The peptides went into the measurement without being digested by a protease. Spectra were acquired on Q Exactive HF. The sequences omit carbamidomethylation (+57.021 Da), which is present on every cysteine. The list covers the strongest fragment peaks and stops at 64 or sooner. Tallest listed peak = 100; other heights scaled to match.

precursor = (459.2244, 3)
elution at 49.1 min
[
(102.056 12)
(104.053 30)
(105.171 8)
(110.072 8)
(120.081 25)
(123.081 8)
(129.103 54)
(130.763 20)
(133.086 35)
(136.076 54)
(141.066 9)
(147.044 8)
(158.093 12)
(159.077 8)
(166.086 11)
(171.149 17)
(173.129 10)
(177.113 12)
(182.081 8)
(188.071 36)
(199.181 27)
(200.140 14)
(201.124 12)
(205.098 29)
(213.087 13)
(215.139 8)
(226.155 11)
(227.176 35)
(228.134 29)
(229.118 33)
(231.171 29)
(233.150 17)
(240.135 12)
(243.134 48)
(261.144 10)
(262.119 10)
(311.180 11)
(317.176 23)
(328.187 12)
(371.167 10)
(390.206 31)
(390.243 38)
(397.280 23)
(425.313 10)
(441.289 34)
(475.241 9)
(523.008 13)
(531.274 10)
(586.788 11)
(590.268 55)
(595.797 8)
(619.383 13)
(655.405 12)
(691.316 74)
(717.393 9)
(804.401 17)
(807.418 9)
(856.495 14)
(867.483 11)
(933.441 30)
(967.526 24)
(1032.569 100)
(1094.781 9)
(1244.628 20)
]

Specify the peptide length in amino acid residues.
Its length is 11 residues.

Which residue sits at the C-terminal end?
Tryptophan, symbol W.

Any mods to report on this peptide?
No, none to report.

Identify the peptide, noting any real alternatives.
1) NAEKELTDRNW, 0.99

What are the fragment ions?
205.10 y1, 475.24 y3, 590.27 y4, 691.32 y5, 804.40 y6, 933.44 y7, 531.27 y8++, 595.80 y9++, 586.79 y9-H2O++, 158.09 a2, 102.06 imm(E)